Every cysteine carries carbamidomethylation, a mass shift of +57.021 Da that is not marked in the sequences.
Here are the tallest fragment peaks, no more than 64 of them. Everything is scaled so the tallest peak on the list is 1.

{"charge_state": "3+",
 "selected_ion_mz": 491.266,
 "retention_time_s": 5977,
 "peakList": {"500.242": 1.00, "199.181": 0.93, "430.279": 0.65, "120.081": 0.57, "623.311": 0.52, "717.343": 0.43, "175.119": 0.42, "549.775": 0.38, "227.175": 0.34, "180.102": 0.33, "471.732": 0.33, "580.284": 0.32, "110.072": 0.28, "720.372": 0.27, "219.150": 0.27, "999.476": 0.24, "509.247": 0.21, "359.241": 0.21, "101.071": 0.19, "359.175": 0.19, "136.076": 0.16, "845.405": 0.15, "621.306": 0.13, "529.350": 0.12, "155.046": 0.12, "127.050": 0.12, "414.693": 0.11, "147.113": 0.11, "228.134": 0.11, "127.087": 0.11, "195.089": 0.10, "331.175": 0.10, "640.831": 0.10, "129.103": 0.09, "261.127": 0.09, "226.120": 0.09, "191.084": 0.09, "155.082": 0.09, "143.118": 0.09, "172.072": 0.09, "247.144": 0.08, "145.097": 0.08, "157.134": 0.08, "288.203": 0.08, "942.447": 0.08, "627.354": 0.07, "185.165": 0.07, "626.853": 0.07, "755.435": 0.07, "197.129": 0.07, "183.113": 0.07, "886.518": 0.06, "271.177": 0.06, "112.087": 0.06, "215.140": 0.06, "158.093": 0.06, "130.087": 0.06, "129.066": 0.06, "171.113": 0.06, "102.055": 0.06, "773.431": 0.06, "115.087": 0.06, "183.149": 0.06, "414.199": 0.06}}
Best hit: LIFVGPQHAGNYR
Certainty: confident
Share of listed intensity explained: 66%
Bond coverage: 9 of 12
Species: Homo sapiens
Neutral mass: 1470.776 Da
Matched peaks: 500.242 y_9^2, 199.181 a_2, 120.081 immonium F, 623.311 y_11^2, 717.343 y_6, 175.119 y_1, 549.775 y_10^2, 227.175 b_2, 471.732 y_8^2, 580.284 y_5, 110.072 immonium H, 219.150 int. FV-28, 999.476 y_9, 509.247 y_4, 101.071 immonium Q, 359.175 y_6^2, 136.076 immonium Y, 845.405 y_7, 414.693 y_7-17^2, 127.087 int. GP-28, 640.831 b_12-17^2, 226.120 int. PQ, 155.082 int. GP, 172.072 int. GN, 247.144 int. FV, 942.447 y_8, 112.087 immonium R-17, 158.093 y_1-17, 129.066 int. AG

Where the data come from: Sample from Homo sapiens. Sample details: method: Q Exactive, LC-MS/MS. How were the ions fragmented? By HCD.